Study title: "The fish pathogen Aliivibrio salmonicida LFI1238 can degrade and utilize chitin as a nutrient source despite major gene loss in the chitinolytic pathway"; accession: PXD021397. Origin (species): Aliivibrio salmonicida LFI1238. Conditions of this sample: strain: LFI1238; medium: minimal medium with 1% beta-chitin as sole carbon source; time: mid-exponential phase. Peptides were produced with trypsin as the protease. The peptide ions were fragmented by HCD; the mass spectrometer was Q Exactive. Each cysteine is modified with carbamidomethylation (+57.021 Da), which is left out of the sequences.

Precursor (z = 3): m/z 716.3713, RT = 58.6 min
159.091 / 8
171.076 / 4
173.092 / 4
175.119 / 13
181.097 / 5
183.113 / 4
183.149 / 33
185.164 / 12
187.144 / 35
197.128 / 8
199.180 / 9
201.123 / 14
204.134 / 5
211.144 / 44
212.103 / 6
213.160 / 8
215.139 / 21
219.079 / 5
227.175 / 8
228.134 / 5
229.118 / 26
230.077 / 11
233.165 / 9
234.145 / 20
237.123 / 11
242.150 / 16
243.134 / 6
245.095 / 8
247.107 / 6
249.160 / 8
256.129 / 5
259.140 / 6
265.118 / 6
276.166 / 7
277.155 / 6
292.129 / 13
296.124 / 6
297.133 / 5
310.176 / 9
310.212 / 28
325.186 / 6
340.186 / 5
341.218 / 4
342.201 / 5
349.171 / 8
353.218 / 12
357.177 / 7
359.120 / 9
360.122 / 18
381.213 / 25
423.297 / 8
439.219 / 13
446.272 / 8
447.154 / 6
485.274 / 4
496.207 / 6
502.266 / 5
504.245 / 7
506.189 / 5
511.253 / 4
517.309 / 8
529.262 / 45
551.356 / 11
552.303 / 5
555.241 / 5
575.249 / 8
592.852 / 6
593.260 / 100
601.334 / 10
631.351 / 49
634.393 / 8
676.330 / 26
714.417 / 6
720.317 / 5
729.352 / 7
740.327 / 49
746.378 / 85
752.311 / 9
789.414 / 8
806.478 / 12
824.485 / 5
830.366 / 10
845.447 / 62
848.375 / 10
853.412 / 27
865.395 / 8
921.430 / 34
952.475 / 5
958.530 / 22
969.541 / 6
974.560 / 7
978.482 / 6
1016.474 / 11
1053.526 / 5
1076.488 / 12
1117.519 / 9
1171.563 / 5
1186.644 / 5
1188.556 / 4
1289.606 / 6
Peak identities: y7 746.378; y8 845.447; y6 631.351; a2 187.144; y9 958.530; b2 215.139; int(GAI) 242.150; y1 175.119; b10 1076.488; b8-H2O 830.366; b8 848.375; int(NDE) 359.120; y5 517.309; y4 446.272; b2-H2O 197.128; y7-NH3 729.352; int(GAID) 357.177; y2 276.166; y2-NH3 259.140; int(NDEF) 506.189; int(IDI) 342.201; b6 720.317; b11-H2O 1171.563; y11 1186.644; b5-H2O 555.241
Top candidate: TINDEFGAIDILVN(deam)NAGITR
Probability correct: 98%
Alternatives: n/a
Molecular formula: C93H151N25O33
Calculated monoisotopic mass: 2146.0906 Da
Precursor error: +0.7 ppm
Explained intensity: 31%
Bond coverage: 13 of 19
Protein's organism: Aliivibrio salmonicida